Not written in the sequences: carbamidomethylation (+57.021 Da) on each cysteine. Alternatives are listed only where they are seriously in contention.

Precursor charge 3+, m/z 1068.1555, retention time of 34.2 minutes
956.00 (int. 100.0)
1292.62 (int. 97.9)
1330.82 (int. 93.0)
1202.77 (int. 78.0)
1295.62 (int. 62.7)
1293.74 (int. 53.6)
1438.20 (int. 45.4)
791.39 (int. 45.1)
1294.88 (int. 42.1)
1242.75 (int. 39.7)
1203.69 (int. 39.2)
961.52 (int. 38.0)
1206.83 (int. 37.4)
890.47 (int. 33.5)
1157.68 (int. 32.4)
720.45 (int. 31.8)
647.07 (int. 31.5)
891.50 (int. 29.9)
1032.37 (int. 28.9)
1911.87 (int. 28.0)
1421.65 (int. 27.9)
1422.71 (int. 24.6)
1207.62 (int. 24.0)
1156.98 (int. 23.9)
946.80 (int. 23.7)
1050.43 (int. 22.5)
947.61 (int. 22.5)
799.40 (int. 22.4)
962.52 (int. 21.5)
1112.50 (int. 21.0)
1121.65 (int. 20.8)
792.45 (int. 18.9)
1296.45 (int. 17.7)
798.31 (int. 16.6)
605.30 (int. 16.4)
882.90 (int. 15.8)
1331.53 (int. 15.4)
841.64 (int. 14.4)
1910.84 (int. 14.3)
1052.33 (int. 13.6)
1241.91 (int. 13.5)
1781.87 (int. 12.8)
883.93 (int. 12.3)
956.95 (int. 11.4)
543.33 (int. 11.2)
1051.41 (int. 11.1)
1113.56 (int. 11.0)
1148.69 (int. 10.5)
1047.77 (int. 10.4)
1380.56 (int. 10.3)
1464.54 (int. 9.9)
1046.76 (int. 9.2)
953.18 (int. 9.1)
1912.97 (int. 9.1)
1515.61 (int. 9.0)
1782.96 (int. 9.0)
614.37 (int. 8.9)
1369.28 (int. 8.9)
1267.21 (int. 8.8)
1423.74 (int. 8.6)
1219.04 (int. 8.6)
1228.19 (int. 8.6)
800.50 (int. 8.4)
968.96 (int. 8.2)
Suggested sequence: DNVDVAGQPSMHGTDAWEPYAAVADSEITR (secure, 99%)
Modified residues: none
Theoretical neutral mass: 3201.4309 Da
Error: +4.3 ppm
Backbone bonds with an ion: 13 of 29
Protein: Putative amidase AmiC (amiC, P9WQ95)
Position in protein: 83-112
Annotated peaks: 543.33 [b5], 605.30 [y5], 614.37 [b6], 647.07 [y12²⁺], 720.45 [y6], 791.39 [y7], 792.45 [y7 M+1], 798.31 [b16²⁺], 799.40 [b8], 800.50 [b8 M+1], 890.47 [y8], 956.00 [b18²⁺], 961.52 [y9], 962.52 [y9 M+1], 1112.50 [b21-H2O²⁺], 1121.65 [b21²⁺], 1156.98 [b22²⁺], 1202.77 [y22²⁺], 1206.83 [b23²⁺], 1241.91 [b24²⁺], 1292.62 [y12], 1293.74 [y12 M+1], 1330.82 [y25²⁺], 1380.56 [y26²⁺], 1421.65 [y13], 1422.71 [y13 M+1], 1464.54 [b28²⁺], 1781.87 [b17], 1782.96 [b17 M+1], 1910.84 [b18]

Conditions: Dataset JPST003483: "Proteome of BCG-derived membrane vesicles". Sample: Mycobacterium tuberculosis variant bovis BCG. Conditions of this sample: strain: BCG; material: membrane vesicles; extract: SDS-PAGE in-gel tryptic digest. Cleavage enzyme: trypsin. The peptides were measured on LTQ Orbitrap Velos Pro. Fragment masses are of low resolution, good to about 0.5 m/z.